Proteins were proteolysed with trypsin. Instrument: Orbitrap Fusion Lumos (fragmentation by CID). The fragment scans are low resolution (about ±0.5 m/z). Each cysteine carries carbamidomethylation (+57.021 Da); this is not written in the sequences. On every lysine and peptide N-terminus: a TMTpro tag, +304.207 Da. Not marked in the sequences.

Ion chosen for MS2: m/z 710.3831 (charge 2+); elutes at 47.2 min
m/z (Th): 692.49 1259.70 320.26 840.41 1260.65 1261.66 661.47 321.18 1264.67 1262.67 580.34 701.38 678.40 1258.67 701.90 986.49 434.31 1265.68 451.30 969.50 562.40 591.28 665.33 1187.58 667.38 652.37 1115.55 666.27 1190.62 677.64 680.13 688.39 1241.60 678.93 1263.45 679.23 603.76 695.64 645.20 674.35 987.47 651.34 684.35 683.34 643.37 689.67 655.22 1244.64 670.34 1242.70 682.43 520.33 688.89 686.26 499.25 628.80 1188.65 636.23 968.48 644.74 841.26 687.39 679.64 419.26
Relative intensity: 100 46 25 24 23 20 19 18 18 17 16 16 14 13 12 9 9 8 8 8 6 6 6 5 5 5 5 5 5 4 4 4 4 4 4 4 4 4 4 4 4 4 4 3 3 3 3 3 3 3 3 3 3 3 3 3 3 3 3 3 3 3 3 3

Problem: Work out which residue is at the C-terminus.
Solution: Lysine (K).

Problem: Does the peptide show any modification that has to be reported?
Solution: No reportable modification.

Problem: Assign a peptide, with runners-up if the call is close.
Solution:
1) EMTSSEK	0.98

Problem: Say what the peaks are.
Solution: {"y1": 451.30, "y2": 580.34, "y3": 667.38, "y6": 986.49, "b5": 840.41, "y2-H2O": 562.40, "y6-H2O": 968.48, "b1 or y1-NH3": 434.31, "precursor-H2O 2+": 701.38, "b5 isotope": 841.26, "y6 isotope": 987.47}